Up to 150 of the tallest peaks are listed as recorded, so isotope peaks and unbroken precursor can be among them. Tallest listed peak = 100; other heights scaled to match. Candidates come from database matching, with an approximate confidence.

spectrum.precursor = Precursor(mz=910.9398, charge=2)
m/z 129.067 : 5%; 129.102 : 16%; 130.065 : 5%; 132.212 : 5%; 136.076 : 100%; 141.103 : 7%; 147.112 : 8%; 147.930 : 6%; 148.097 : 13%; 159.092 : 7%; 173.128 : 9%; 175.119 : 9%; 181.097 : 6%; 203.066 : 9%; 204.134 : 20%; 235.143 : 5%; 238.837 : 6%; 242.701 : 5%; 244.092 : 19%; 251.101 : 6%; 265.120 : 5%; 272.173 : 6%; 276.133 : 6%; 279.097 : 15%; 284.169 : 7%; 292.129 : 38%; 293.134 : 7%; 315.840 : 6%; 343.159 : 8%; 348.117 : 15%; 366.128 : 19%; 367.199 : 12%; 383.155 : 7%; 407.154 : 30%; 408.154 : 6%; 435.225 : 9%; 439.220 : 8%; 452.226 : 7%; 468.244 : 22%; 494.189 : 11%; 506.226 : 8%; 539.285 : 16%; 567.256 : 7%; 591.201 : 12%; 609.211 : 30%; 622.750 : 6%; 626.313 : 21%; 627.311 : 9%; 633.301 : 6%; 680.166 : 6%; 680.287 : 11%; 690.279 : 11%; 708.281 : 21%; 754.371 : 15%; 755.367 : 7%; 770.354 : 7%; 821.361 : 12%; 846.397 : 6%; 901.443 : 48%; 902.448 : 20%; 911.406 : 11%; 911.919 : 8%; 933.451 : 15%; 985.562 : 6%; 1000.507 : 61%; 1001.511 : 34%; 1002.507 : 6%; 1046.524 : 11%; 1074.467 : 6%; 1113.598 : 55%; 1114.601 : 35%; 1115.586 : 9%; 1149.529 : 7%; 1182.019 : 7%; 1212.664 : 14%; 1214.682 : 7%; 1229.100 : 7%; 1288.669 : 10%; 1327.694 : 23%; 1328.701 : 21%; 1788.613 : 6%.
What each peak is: y1 +K (147.112), y2 +G (204.134), y3 +Y (367.199), y4 +T (468.244), y5 +A (539.285), y6 +S (626.313), y7 +Q (754.371), y8 +F (901.443), y9 +V (1000.507), y10 +I (1113.598), y11 +V (1212.664), y12 +D (1327.694), b2 +SD (203.066), b3 +Y (366.128), b4 +Q (494.189), b5 +D (609.211), b6 +V (708.281), b7 +I (821.361), y1-H2O (129.102), b3-H2O (348.117), b5-H2O (591.201), b6-H2O (690.279), a6 (680.287), internal-QD (244.092), internal-DY-CO (251.101), internal-TY (265.120), internal-FQ (276.133), internal-DY (279.097), internal-YQ (292.129), internal-QDV (343.159), internal-DYQ (407.154), internal-YQDV (506.226), immonium Y (136.076), internal-YQ isotope (293.134), internal-DYQ isotope (408.154), y6 isotope (627.311), y7 isotope (755.367), y8 isotope (902.448), y9 isotope (1001.511), y9 2nd isotope (1002.507), y10 isotope (1114.601), y12 isotope (1328.701)
Potential peptides:
1. SDYQDVIVFQSATYGK - 99%
Modifications: none | Chemical formula: C82H121N19O28 | Monoisotopic mass: 1819.8628 Da | Precursor mass error: +1.2 ppm | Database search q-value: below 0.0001 | Neutral mass: 1819.865 Da | Order not fixed by the main ion series: S1-D2

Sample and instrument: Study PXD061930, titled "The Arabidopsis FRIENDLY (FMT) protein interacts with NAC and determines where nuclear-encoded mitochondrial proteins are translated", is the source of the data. Sample source (organism): Arabidopsis thaliana. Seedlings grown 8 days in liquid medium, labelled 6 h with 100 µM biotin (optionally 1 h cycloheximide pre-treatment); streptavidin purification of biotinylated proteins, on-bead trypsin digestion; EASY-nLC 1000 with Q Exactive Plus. Sample details: material: seedlings; time: 8 days growth, 6 h biotin labelling; medium: liquid medium; extract: streptavidin-purified biotinylated proteins, on-bead trypsin digest. The proteins had been digested by trypsin. Acquired on Q Exactive Plus.